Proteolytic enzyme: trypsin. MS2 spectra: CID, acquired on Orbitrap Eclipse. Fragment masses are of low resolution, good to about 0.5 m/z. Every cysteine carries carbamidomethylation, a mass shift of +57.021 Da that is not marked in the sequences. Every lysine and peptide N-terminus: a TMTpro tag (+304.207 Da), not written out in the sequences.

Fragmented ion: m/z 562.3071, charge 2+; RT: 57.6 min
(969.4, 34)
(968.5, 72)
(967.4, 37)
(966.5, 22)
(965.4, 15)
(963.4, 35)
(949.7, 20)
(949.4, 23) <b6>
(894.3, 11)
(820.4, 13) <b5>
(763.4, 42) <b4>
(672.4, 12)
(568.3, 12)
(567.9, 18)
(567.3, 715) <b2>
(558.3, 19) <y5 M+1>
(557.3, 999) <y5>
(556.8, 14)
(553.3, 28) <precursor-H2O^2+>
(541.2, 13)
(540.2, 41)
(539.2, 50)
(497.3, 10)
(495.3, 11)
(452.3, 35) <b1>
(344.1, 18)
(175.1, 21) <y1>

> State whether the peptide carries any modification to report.
No modification to report.

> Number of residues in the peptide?
The peptide has 7 residues.

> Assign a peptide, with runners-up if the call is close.
FDPVGER - confident

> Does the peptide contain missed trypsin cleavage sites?
No missed cleavages.

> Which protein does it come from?
Mannose-1-phosphate guanylyltransferase / Phosphomannomutase (KY5_1117c, A0A291Q3S1), residues 618 to 624 (shared; other genes: 1).

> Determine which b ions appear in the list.
b1, b2, b4, b5 and b6.